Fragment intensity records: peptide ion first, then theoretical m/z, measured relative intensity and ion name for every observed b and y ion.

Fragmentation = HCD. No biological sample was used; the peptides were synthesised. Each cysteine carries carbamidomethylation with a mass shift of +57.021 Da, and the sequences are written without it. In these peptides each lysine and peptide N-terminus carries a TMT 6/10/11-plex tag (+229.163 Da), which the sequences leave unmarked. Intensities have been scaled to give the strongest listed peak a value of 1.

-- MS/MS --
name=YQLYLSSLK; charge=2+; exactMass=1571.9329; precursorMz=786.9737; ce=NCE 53
# mass/charge	RelativeIntensity	Ion
376.276	0.23	y1
393.234	1.00	b1
489.360	0.05	y2
521.292	0.84	b2
576.392	0.03	y3
634.376	0.20	b3
663.424	0.03	y4
776.508	0.01	y5
797.440	0.07	b4
910.524	0.01	b5

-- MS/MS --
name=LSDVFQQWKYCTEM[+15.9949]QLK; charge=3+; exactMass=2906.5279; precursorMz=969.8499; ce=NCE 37
# mass/charge	RelativeIntensity	Ion
343.254	0.29	b1
376.276	0.44	y1
430.286	0.15	b2
489.360	0.20	y2
545.313	1.00	b3
617.418	0.12	y3
644.382	0.37	b4
764.454	0.03	y4
791.450	0.25	b5
795.956	0.18	b9++
877.488	0.10	b10++
893.496	0.02	y5
919.509	0.28	b6
957.503	0.06	b11++
1008.027	0.04	b12++
1047.567	0.28	b7
1059.050	0.04	y12++
1072.548	0.09	b13++
1233.646	0.09	b8
1317.638	0.02	y8
1590.904	0.02	b9

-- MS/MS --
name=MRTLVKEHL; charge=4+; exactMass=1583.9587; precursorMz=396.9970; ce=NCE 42
# mass/charge	RelativeIntensity	Ion
132.102	0.97	y1
259.160	1.00	b2++
269.161	0.78	y2
309.683	0.97	b3++
361.211	0.76	b1
366.225	0.93	b4++
378.234	0.73	y4++
396.595	0.49	b6+++
398.203	0.08	y3
415.760	0.46	b5++
439.609	0.71	b7+++
517.312	0.34	b2
594.389	0.20	b6++
618.359	0.10	b3
658.910	0.14	b7++
731.444	0.19	b4
830.512	0.63	b5

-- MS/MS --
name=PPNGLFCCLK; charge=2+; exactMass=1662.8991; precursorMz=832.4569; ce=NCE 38
# mass/charge	RelativeIntensity	Ion
327.223	0.07	b1
376.276	1.00	y1
489.360	0.23	y2
538.319	0.08	b3
595.340	0.23	b4
649.390	0.15	y3
708.424	0.24	b5
809.421	0.26	y4
855.493	0.14	b6
956.490	0.18	y5
1015.523	0.10	b7
1069.574	0.07	y6
1175.554	0.09	b8
1240.638	0.05	y8
1337.691	0.21	y9

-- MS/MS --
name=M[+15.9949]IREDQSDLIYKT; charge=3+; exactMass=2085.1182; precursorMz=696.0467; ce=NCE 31
# mass/charge	RelativeIntensity	Ion
120.066	0.02	y1
323.699	0.02	b3++
377.206	0.03	b1
388.220	0.04	b4++
445.734	1.00	b5++
477.323	0.38	y2
490.290	0.03	b2
509.763	0.07	b6++
553.279	0.05	b7++
610.793	0.99	b8++
640.387	0.91	y3
656.353	0.61	y9++
667.335	0.35	b9++
723.877	0.22	b10++
753.471	0.27	y4
798.925	0.03	y11++
805.408	0.05	b11++
855.467	0.05	y12++
866.555	0.41	y5
981.582	0.04	y6
1068.614	0.04	y7
1196.672	0.21	y8
1220.578	0.02	b8
1333.662	0.02	b9

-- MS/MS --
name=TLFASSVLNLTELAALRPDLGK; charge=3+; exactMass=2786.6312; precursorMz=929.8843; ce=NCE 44
# mass/charge	RelativeIntensity	Ion
331.218	1.00	b1
376.276	0.28	y1
433.297	0.24	y2
444.302	0.75	b2
514.327	0.02	y7++
546.381	0.49	y3
585.364	0.02	y9++
591.370	0.66	b3
641.906	0.05	y10++
661.408	0.09	y4
662.407	0.42	b4
749.440	0.31	b5
758.461	0.55	y5
813.493	0.03	y13++
836.472	0.50	b6
870.514	0.03	y14++
914.562	0.05	y6
935.540	0.30	b7
1027.646	0.03	y7
1048.624	0.15	b8
1098.683	0.06	y8
1162.667	0.13	b9
1169.720	0.09	y9
1275.751	0.02	b10
1282.804	0.12	y10
1411.847	0.08	y11
1512.895	0.13	y12
1625.979	0.06	y13
1853.106	0.06	y15

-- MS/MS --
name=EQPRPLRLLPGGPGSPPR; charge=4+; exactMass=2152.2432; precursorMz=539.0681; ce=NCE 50
# mass/charge	RelativeIntensity	Ion
175.119	1.00	y1
272.172	0.26	y2
305.669	0.07	y6++
359.213	0.90	b1
369.224	0.57	y3
369.559	0.18	b7+++
370.716	0.29	b4++
407.254	0.03	b8+++
419.243	0.04	b5++
444.949	0.05	b9+++
456.257	0.22	y4
475.785	0.20	b6++
477.300	0.02	b10+++
487.271	0.91	b2
496.307	0.07	b11+++
513.278	0.71	y5
515.314	0.22	b12+++
547.665	0.05	b13+++
553.835	0.08	b7++
566.672	0.08	b14+++
584.324	0.08	b3
610.331	0.21	y6
667.352	0.17	y7
724.374	0.52	y8
740.425	0.04	b4
743.956	0.02	b11++
772.467	0.05	b12++
821.426	0.47	y9
934.510	0.11	y10
950.562	0.10	b6
1047.595	0.09	y11

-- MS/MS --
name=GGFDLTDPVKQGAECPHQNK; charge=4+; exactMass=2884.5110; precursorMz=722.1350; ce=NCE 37
# mass/charge	RelativeIntensity	Ion
287.192	0.04	b1
344.213	0.04	b2
376.276	0.21	y1
378.222	0.26	y4++
426.748	0.27	y5++
490.319	0.43	y2
506.763	0.09	y6++
571.285	0.02	y7++
585.651	0.05	y11+++
606.308	0.45	b4
618.377	0.54	y3
635.314	0.04	y9++
651.024	1.00	y13+++
699.343	0.02	y10++
719.393	0.12	b5
744.927	0.15	b10++
755.436	0.15	y4
756.721	0.06	b17+++
760.744	0.02	y16+++
799.086	0.01	y17+++
799.407	0.05	b18+++
808.956	0.06	b11++
820.440	0.06	b6
837.467	0.05	b12++
852.489	0.18	y5
872.985	0.05	b13++
877.972	0.04	y11++
927.506	0.01	y12++
935.467	0.83	b7
937.507	0.21	b14++
976.033	0.05	y13++
1012.520	0.02	y6
1017.522	0.11	b15++
1131.588	0.02	b9
1141.562	0.02	y7
1269.621	0.02	y9

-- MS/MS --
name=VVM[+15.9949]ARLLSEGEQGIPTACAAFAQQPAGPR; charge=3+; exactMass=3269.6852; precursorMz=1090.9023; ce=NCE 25
# mass/charge	RelativeIntensity	Ion
497.283	0.11	y5
622.865	0.07	b9++
625.342	0.04	y6
715.897	0.07	b11++
753.400	0.04	y7
771.878	0.39	y15++
779.927	0.04	b12++
808.437	0.11	b13++
824.437	0.07	y8
864.979	1.00	b14++
964.030	0.04	b16++
971.506	0.07	y9
999.548	0.11	b17++
1042.543	0.07	y10
1079.563	0.04	b18++
1113.580	0.04	y11
1115.082	0.07	b19++
1150.601	0.11	b20++
1224.135	0.07	b21++
1259.653	0.04	b22++
1273.611	0.07	y12
1387.712	0.07	b24++
1471.734	0.04	y28++
1542.748	0.36	y15
1728.952	0.11	b14

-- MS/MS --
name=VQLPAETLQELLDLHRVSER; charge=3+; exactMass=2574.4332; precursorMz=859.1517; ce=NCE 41
# mass/charge	RelativeIntensity	Ion
175.119	0.48	y1
304.162	0.06	y2
329.239	0.44	b1
391.194	0.13	y3
392.215	0.04	y6++
448.757	0.46	y7++
457.297	1.00	b2
490.262	0.17	y4
506.270	0.05	y8++
570.381	0.67	b3
619.354	0.06	y10++
738.471	0.15	b5
804.447	0.03	y13++
867.514	0.22	b6
896.506	0.15	y7
919.492	0.03	y15++
968.561	0.14	b7
1003.537	0.10	y17++
1081.646	0.06	b8
1124.617	0.03	y9
1209.704	0.05	b9

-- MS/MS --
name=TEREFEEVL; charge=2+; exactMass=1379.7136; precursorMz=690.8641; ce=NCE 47
# mass/charge	RelativeIntensity	Ion
132.102	0.42	y1
231.170	0.44	y2
331.218	0.58	b1
373.206	0.36	b4++
446.740	0.22	b5++
460.260	1.00	b2
489.255	0.06	y4
511.261	0.72	b6++
575.783	0.36	b7++
616.362	0.11	b3
745.404	0.11	b4
921.468	0.08	y7
1021.515	0.25	b6
1150.558	0.08	b7

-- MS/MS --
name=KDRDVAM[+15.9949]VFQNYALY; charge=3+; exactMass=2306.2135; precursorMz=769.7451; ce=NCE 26
# mass/charge	RelativeIntensity	Ion
182.081	0.27	y1
295.165	0.53	y2
351.731	0.03	b2++
366.202	0.03	y3
487.295	0.05	b4++
529.266	0.03	y4
645.866	0.07	b7++
695.400	0.14	b8++
702.455	0.02	b2
768.934	0.19	b9++
832.963	0.24	b10++
889.985	0.66	b11++
971.516	0.34	b12++
973.583	0.02	b4
1007.035	1.00	b13++
1063.577	0.12	b14++

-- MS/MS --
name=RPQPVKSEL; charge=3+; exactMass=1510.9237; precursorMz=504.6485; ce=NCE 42
# mass/charge	RelativeIntensity	Ion
132.102	0.21	y1
193.639	0.24	b1++
242.166	0.17	b2++
306.195	0.37	b3++
354.721	0.35	b4++
386.271	0.59	b1
404.256	0.21	b5++
451.281	0.14	y6++
483.324	1.00	b2
582.885	0.10	b6++
611.383	0.30	b3
705.434	0.86	y4
708.435	0.11	b4
804.503	0.20	y5
807.504	0.35	b5
901.556	0.63	y6
1126.667	0.13	y8